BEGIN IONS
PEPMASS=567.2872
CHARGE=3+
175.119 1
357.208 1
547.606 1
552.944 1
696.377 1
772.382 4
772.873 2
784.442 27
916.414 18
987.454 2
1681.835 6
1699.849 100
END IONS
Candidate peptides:
#1 RPSSQASSDAPTPSRR [highly likely]
Modifications: none; Error: +0.0 ppm; Bonds covered: 4 of 15
What each peak is:
175.119,y1+
357.208,y6++
784.442,y7+
772.382,y15++
916.414,b9+
987.454,b10+
696.377,y6-NH3+
1699.849,precursor+

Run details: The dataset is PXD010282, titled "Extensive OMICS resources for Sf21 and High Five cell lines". The study's record names Spodoptera frugiperda and Trichoplusia ni. Conditions of this sample: strain: High Five; material: cells; extract: tryptic peptides, high pH reversed-phase prefractionated; method: MaxQuant Andromeda peak list, HCD FTMS. Proteolysis was carried out with trypsin. Fragments with a clear isotope pattern were recalculated as singly charged ions.